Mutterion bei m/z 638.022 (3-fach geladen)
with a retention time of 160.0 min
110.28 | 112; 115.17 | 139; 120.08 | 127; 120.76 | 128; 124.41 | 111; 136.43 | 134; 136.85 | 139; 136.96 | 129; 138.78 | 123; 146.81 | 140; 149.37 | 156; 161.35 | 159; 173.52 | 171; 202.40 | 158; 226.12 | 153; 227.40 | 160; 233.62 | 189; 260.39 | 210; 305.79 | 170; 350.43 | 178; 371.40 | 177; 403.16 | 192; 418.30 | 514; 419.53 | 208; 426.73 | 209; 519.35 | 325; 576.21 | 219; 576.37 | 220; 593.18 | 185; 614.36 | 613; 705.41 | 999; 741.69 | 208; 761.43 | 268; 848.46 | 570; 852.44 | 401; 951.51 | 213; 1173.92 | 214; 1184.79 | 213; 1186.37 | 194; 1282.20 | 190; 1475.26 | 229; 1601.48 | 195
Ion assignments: 705.41 b4+ | 614.36 y6+ | 848.46 y8+ | 418.30 b1+ | 852.44 b5+ | 519.35 b2+ | 761.43 y7+ | 576.37 b3+ | 951.51 b6+ | 226.12 int. PAG | 120.08 immonium F
Suggested sequence: [TMTpro]-ITGEM[Oxidation]VLSFPAGITR (near certain)
Bonds covered: 9 of 14; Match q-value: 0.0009; Protein: SH3-containing GRB2-like protein 3-interacting protein 1 (Sgip1, Q8VD37); Taxon: Mus musculus; Residues whose order the peaks leave open: P10-R15

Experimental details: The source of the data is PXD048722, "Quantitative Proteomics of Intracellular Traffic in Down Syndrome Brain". The biological material was derived from Mus musculus. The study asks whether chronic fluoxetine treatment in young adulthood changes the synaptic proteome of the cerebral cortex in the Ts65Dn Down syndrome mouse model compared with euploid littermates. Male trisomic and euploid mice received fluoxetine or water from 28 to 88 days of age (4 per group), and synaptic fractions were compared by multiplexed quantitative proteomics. Conditions of this sample: strain: Ts65Dn x B6C3F1 offspring; material: cerebral cortex synaptic fraction; extract: Triton-insoluble synaptic fraction. Proteins were proteolysed with trypsin. The measurements were made on Orbitrap Fusion.